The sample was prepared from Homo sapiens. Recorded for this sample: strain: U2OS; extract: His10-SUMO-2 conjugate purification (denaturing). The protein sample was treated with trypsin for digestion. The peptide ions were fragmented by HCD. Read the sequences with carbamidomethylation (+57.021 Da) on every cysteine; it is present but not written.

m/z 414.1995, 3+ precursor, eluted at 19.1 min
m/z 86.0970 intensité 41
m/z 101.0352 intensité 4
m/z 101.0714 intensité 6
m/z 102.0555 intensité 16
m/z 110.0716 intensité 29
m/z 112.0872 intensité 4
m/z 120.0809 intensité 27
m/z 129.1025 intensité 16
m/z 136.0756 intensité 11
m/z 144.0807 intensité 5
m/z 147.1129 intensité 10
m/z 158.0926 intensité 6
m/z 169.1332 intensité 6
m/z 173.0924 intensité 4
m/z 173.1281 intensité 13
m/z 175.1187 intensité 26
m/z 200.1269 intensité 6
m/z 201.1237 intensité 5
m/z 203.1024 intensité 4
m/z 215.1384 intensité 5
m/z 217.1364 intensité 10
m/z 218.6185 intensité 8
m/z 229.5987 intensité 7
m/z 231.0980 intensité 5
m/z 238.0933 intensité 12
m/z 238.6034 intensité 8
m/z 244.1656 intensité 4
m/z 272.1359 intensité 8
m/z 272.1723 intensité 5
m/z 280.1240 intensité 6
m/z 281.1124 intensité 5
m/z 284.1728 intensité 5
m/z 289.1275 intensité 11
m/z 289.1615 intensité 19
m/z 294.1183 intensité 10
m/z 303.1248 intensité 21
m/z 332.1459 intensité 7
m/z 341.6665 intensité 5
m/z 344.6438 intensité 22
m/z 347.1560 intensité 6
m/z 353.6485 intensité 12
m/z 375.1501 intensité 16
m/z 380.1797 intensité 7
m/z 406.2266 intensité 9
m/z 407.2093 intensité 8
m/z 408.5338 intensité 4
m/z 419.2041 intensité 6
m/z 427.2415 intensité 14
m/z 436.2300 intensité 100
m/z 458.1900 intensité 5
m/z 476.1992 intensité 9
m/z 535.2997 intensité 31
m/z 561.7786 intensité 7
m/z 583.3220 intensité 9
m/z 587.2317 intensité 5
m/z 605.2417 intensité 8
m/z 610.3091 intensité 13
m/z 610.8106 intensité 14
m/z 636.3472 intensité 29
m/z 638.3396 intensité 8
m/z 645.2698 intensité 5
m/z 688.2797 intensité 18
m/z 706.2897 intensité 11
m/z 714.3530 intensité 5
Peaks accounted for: 175.1187 = y1 +R, 289.1615 = y2 +N, 436.2300 = y3 +F, 218.6185 = y3++, 535.2997 = y4 +V, 636.3472 = y5 +T, 101.0352 = b1 +[Carbamyl]-G, 238.0933 = b2 +H, 375.1501 = b3 +H, 476.1992 = b4 +T, 238.6034 = b4++, 605.2417 = b5 +E, 303.1248 = b5++, 706.2897 = b6 +T, 353.6485 = b6++, 158.0926 = y1-NH3, 272.1359 = y2-NH3, 419.2041 = y3-NH3, 561.7786 = y9-H2O++, 458.1900 = b4-H2O, 229.5987 = b4-H2O++, 587.2317 = b5-H2O, 294.1183 = b5-H2O++, 688.2797 = b6-H2O, 344.6438 = b6-H2O++, 347.1560 = a3, 173.1281 = TV-CO internal, 201.1237 = TV internal, 203.1024 = TE-CO internal, 231.0980 = TE internal, 332.1459 = TET internal, 102.0555 = E immonium, 110.0716 = H immonium, 112.0872 = R-NH3 immonium, 120.0809 = F immonium
Top hit: [Carbamyl]-GHHTETVFNR (almost certain, 99%)
Mods: carbamylation on the N-terminus | Chemical formula: C52H77N19O17 | Theoretical neutral mass: 1239.5745 Da | Error: +1.8 ppm | Share of listed intensity explained: 67% | Backbone bonds with an ion: 9 of 9 | Protein match: Chromodomain-helicase-DNA-binding protein 8 (CHD8, Q9HCK8) | Neutral mass: 1239.577 Da